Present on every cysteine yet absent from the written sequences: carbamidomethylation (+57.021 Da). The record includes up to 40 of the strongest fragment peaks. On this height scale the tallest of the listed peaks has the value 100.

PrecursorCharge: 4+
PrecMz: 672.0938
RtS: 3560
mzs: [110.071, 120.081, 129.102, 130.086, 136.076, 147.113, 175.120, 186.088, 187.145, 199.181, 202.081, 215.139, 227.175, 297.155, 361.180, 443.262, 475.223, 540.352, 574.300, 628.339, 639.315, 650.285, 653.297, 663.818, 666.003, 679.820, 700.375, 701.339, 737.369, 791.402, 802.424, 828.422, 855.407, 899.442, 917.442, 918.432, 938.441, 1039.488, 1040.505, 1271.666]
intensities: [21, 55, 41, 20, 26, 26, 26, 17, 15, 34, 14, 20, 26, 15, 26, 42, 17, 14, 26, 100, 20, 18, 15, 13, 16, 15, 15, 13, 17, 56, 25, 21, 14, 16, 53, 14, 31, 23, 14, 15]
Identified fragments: 147.11 is y1 | 443.26 is y4 | 574.30 is y5 | 802.42 is y7 | 917.44 is y8 | 227.18 is b2 | 1271.67 is b10 | 700.38 is b11 2+ | 828.42 is b14 2+ | 129.10 is y1-H2O | 130.09 is y1-NH3 | 199.18 is a2 | 297.16 is int(PAQ)
Best hit: LLIEM(ox)EQRLEQGQAIDDLMPAQK, probability 0.90
Mods: oxidation on M5 | Monoisotopic mass: 2684.3513 Da | Mass error: -2.0 ppm | Explained intensity: 36% | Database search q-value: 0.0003 | Neutral mass: 2684.346 Da | Residues the ladder does not order: I3-E10, G12-A14, D17-L18, P20-Q22

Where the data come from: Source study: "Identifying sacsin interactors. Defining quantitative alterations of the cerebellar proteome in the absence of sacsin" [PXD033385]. The study covers Homo sapiens and Mus musculus. Sample details: strain: C57BL/6; material: cerebellum; genotype: wild type; extract: whole tissue lysate (8 M urea); method: Orbitrap Exploris 480. Protease: trypsin. Note that fragmentation was by HCD.